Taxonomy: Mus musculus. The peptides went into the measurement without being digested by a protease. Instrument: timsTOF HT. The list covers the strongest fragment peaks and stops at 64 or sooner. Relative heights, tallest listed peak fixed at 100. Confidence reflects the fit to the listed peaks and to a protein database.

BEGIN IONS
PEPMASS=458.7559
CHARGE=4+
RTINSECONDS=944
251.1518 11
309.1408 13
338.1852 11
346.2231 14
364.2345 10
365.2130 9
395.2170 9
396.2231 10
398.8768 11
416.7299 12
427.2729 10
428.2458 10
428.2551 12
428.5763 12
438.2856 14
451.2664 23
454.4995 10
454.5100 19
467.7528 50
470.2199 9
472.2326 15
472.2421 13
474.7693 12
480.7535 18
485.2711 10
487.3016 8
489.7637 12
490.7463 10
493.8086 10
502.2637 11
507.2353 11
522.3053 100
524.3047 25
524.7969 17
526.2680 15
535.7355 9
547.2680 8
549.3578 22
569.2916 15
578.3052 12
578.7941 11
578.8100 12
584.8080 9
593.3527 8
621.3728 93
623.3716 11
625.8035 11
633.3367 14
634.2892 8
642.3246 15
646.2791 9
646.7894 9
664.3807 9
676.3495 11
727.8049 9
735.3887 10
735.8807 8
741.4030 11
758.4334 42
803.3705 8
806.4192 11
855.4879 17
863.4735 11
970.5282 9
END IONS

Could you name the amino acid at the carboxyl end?
R = arginine.

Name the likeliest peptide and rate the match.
{"HLLGKQADNPHVALYR": "99%"}

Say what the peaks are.
y2+ (338.1852) | y3+ (451.2664) | y4+ (522.3053) | y5+ (621.3728) | y6+ (758.4334) | y7+ (855.4879) | y7++ (428.2458) | y8++ (485.2711) | y10++ (578.3052) | y11++ (642.3246) | b2+ (251.1518) | b3+ (364.2345) | b5+ (549.3578) | b8+ (863.4735) | y6-NH3+ (741.4030) | y10-H2O++ (569.2916) | b3-H2O+ (346.2231) | b9-NH3++ (480.7535) | prec-NH3++++ (454.4995) | y10++ isotope (578.8100)

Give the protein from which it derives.
Hypoxia up-regulated protein 1 (Hyou1, Q9JKR6), residues 102 to 117.

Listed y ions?
y2, y3, y4, y5, y6, y7, y8, y10 and y11.